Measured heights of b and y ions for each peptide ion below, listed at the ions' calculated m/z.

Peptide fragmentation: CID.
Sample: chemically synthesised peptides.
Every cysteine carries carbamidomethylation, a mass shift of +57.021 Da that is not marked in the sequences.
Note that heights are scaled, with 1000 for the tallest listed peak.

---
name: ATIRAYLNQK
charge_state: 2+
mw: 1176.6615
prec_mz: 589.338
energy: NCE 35
productMz: [173.092,257.161,275.171,286.176,333.184,389.214,395.235,442.277,446.754,452.256,502.298,503.296,513.314,516.285,553.819,665.362,676.378,736.399,789.462,892.500,903.505,1005.584,1031.563,1106.632]
I: [11,96,72,4,1,218,18,173,24,109,169,103,131,128,49,91,508,123,1000,32,675,24,451,1]
ion: ["b(2)","b(5)^2","y(2)","b(3)","y(5)^2","y(3)","b(7)^2","b(4)","y(7)^2","b(8)^2","y(4)","y(8)^2","b(5)","b(9)^2","y(9)^2","y(5)","b(6)","y(6)","b(7)","y(7)","b(8)","y(8)","b(9)","y(9)"]

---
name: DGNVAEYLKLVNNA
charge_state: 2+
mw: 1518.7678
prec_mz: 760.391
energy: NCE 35
productMz: [287.099,318.141,386.167,386.240,417.209,457.204,495.748,530.293,532.293,552.290,586.247,601.824,617.346,658.388,674.367,715.867,749.310,771.472,862.394,934.536,990.489,1063.578,1103.573,1134.615,1202.642,1233.684,1316.684,1347.727,1404.748]
I: [34,308,53,53,36,45,6,91,2,24,68,54,18,352,4,169,42,116,195,170,95,137,140,205,1000,13,85,1,1]
ion: ["b(3)","y(3)","b(4)","y(7)^2","y(4)","b(5)","b(9)^2","y(5)","y(9)^2","b(10)^2","b(6)","b(11)^2","y(11)^2","y(6)","y(12)^2","b(13)^2","b(7)","y(7)","b(8)","y(8)","b(9)","y(9)","b(10)","y(10)","b(11)","y(11)","b(12)","y(12)","y(13)"]

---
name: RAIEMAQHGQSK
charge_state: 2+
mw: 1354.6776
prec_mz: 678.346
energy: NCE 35
productMz: [228.146,234.145,341.230,362.203,378.193,400.708,419.225,443.714,469.237,470.272,508.235,556.284,564.777,600.296,601.313,605.293,672.350,684.342,755.379,800.408,886.420,937.467,994.489,1015.463,1122.547,1128.547,1199.584,1209.579]
I: [356,105,202,23,10,8,10,35,31,231,25,113,451,52,41,57,9,19,23,4,968,10,12,851,138,1000,7,241]
ion: ["b(2)","y(2)","b(3)","y(3)","y(7)^2","b(7)^2","y(4)","y(8)^2","b(8)^2","b(4)","y(9)^2","y(5)","y(10)^2","y(11)^2","b(5)","b(11)^2","b(6)","y(6)","y(7)","b(7)","y(8)","b(8)","b(9)","y(9)","b(10)","y(10)","y(11)","b(11)"]

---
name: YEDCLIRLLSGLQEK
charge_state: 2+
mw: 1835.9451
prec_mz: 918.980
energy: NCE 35
productMz: [276.155,293.113,404.214,408.140,475.724,517.298,522.314,532.266,568.171,574.320,578.856,588.808,632.324,635.398,660.834,661.352,681.255,715.413,717.376,772.927,774.436,781.406,794.339,837.448,845.927,887.520,950.440,1043.621,1063.524,1156.705,1176.608,1263.640,1269.789,1320.662,1429.820,1433.746,1544.846,1561.804,1673.889,1690.847]
I: [31,19,56,22,4,48,19,14,15,175,9,2,8,14,25,480,47,1000,24,645,164,27,37,78,46,156,176,229,177,106,747,278,58,128,10,403,33,231,7,151]
ion: ["y(2)","b(2)","y(3)","b(3)","b(7)^2","y(4)","y(9)^2","b(8)^2","b(4)","y(5)","y(10)^2","b(9)^2","b(10)^2","y(11)^2","b(11)^2","y(6)","b(5)","y(12)^2","b(12)^2","y(13)^2","y(7)","b(13)^2","b(6)","y(14)^2","b(14)^2","y(8)","b(7)","y(9)","b(8)","y(10)","b(9)","b(10)","y(11)","b(11)","y(12)","b(12)","y(13)","b(13)","y(14)","b(14)"]

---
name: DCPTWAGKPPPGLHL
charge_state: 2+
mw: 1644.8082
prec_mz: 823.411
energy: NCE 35
productMz: [269.161,276.065,373.118,382.245,439.266,458.274,474.165,507.229,536.319,604.282,633.372,637.356,660.245,685.883,689.335,730.425,731.282,757.864,765.898,788.303,858.520,915.541,916.398,986.578,1013.451,1110.504,1172.657,1264.578,1273.705,1370.758,1377.662,1514.721]
I: [12,14,14,13,19,17,36,20,48,31,123,27,65,281,49,886,378,717,1000,102,42,234,180,223,33,21,86,18,20,44,57,1]
ion: ["y(2)","b(2)","b(3)","y(3)","y(4)","y(9)^2","b(4)","b(9)^2","y(5)","b(11)^2","y(6)","y(12)^2","b(5)","y(13)^2","b(13)^2","y(7)","b(6)","b(14)^2","y(14)^2","b(7)","y(8)","y(9)","b(8)","y(10)","b(9)","b(10)","y(11)","b(12)","y(12)","y(13)","b(13)","b(14)"]

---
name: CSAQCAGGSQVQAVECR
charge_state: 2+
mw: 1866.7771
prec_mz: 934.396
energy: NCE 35
productMz: [319.107,335.150,447.166,464.192,563.261,567.272,607.196,631.301,634.298,678.233,711.317,735.255,762.356,775.346,792.276,810.865,854.380,861.425,879.308,989.483,1007.367,1076.515,1106.435,1133.537,1190.558,1234.494,1261.595,1305.531,1404.599,1421.626,1533.642,1549.685,1620.722,1693.673]
I: [32,242,124,888,525,30,68,38,721,182,34,56,678,242,64,158,28,433,110,259,86,189,398,282,710,436,469,265,1000,327,245,27,9,82]
ion: ["b(3)","y(2)","b(4)","y(3)","y(4)","y(10)^2","b(5)","y(12)^2","y(5)","b(6)","y(13)^2","b(7)","y(6)","y(14)^2","b(8)","y(15)^2","y(16)^2","y(7)","b(9)","y(8)","b(10)","y(9)","b(11)","y(10)","y(11)","b(12)","y(12)","b(13)","b(14)","y(13)","b(15)","y(14)","y(15)","b(16)"]